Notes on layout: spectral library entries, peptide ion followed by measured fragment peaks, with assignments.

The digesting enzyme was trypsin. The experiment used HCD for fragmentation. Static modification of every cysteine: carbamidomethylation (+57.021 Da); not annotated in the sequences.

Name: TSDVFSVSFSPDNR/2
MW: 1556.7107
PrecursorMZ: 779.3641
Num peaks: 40
159.091 327
175.120 210 y(1)+
176.107 386
183.149 213
187.107 301 int SV
189.087 144 b(2)+
197.129 146
203.122 176
204.135 217
212.104 154
221.128 312
231.114 187
249.123 193
275.171 140
286.104 237 b(3)-H2O+
289.165 374 y(2)+
304.115 628 b(3)+
346.211 186
375.188 267 a(4)+
403.181 195 b(4)+
437.216 183
480.219 304
501.240 215 y(4)+
551.259 298
588.275 237 y(5)+
632.330 147
664.336 215
666.287 200
735.342 381 y(6)+
761.380 157
764.899 309
822.375 999 y(7)+
921.453 380 y(8)+
1008.478 825 y(9)+
1039.504 181
1155.549 674 y(10)+
1156.536 359
1215.609 139
1249.620 277
1528.795 154
ID confidence: almost certain

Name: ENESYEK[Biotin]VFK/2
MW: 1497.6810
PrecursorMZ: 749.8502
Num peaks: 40
181.061 176
199.070 228
200.141 177
201.088 154
201.124 216
209.056 206
216.098 152 a(2)+
226.083 562 b(2)-H2O+
231.113 137
235.109 169
244.094 404 b(2)+
249.125 295
260.198 429
263.103 404
294.181 604 y(2)+
310.159 999
338.099 203
355.127 161 b(3)-H2O+
375.227 262
376.190 223
379.128 140
393.251 260 y(3)+
424.148 198
425.135 158
442.159 154 b(4)-H2O+
484.223 197 int EK[Biotin]
491.215 709
635.378 147
647.290 149 int YEK[Biotin]
734.318 154 int SYEK[Biotin]
747.426 382 y(4)+
858.456 139 y(5)-H2O+
876.466 644 y(5)+
877.487 275
957.582 154
1024.453 295
1039.531 510 y(6)+
1126.557 516 y(7)+
1224.527 159
1255.598 237 y(8)+
ID confidence: highly likely